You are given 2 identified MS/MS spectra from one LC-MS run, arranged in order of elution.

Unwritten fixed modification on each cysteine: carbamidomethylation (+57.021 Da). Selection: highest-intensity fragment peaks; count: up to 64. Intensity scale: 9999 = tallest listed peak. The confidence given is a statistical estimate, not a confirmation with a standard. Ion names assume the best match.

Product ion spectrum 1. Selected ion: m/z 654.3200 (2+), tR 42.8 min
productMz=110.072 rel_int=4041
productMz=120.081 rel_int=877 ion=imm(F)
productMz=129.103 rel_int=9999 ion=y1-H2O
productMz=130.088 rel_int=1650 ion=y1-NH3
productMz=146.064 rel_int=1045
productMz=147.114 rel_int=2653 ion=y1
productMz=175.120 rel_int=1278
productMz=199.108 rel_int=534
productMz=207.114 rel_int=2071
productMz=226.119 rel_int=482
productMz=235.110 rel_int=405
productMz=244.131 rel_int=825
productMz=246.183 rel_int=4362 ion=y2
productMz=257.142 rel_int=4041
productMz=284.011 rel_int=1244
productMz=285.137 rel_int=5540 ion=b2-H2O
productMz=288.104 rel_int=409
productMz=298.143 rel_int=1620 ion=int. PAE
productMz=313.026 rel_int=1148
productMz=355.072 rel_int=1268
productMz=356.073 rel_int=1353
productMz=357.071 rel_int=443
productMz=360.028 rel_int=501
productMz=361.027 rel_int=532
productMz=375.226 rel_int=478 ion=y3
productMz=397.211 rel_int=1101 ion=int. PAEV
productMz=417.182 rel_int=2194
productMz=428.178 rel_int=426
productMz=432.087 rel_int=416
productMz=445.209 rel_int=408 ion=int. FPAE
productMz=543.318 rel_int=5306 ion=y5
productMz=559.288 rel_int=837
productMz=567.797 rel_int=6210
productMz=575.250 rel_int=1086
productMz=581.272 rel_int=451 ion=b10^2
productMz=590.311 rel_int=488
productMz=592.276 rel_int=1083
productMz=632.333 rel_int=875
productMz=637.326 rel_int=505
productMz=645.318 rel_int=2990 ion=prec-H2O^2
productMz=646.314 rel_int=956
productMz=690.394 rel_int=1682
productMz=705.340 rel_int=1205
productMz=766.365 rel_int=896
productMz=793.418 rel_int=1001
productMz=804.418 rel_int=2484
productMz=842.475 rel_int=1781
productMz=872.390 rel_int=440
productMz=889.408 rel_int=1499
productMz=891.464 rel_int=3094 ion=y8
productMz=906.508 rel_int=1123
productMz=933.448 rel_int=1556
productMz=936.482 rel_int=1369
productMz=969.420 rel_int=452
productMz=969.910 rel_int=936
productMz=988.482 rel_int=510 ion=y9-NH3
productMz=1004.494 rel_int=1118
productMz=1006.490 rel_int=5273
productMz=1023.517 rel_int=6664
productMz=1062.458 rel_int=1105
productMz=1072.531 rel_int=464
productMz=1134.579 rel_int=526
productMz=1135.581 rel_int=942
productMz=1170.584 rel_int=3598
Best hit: (carb)-MKNSNFPAEVK [90%]
Elemental formula: C56H90N16O18S | Precursor mass error: -6.5 ppm | Intensity explained: 36% | Backbone bonds with an ion: 5 of 10 | Protein: Dedicator of cytokinesis protein 10 (DOCK10, Q96BY6) | Position in protein: 1645-1655 | Precursor neutral mass: 1306.625 Da

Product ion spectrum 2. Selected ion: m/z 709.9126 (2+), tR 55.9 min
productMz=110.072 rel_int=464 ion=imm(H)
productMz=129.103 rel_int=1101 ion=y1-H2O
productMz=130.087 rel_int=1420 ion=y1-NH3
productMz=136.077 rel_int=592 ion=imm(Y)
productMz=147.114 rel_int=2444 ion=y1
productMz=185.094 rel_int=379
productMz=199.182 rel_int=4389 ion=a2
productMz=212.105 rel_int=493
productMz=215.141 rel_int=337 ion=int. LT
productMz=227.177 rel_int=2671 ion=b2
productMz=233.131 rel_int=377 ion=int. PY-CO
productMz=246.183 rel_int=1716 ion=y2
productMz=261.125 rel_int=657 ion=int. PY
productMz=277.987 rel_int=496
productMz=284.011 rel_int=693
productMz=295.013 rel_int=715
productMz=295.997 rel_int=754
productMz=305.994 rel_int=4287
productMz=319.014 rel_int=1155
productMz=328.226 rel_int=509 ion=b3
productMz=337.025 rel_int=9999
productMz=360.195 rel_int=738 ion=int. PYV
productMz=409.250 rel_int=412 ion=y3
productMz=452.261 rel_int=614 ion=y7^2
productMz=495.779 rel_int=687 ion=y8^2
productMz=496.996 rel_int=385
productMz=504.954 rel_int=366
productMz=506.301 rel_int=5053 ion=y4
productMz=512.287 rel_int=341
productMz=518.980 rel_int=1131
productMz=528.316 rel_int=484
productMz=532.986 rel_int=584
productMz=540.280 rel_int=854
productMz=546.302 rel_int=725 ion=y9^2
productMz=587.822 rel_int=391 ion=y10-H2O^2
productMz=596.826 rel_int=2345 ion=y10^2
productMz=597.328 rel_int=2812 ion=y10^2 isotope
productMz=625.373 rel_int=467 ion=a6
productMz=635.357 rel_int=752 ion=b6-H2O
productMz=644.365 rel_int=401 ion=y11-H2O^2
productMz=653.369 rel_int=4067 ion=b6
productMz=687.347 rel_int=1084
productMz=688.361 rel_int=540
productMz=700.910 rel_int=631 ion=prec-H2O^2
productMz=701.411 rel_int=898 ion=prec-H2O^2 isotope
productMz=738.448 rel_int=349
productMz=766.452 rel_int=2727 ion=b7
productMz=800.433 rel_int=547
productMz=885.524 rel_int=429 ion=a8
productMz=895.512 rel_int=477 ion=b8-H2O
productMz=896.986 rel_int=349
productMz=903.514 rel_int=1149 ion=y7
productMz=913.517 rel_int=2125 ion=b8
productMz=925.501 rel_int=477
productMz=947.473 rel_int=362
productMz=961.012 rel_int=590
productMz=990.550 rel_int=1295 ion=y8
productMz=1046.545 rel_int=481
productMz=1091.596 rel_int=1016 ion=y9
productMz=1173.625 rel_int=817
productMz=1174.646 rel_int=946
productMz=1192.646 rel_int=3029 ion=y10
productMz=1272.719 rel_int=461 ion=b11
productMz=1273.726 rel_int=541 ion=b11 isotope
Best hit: ILTTSHLFPYVK [99%]
Elemental formula: C69H107N15O17 | Precursor mass error: +9.7 ppm | Intensity explained: 63% | Backbone bonds with an ion: 10 of 11 | Protein: Dedicator of cytokinesis protein 10 (DOCK10, Q96BY6) | Position in protein: 2002-2013 | Precursor neutral mass: 1417.811 Da

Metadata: Sample from Homo sapiens. Fragmentation technique: HCD.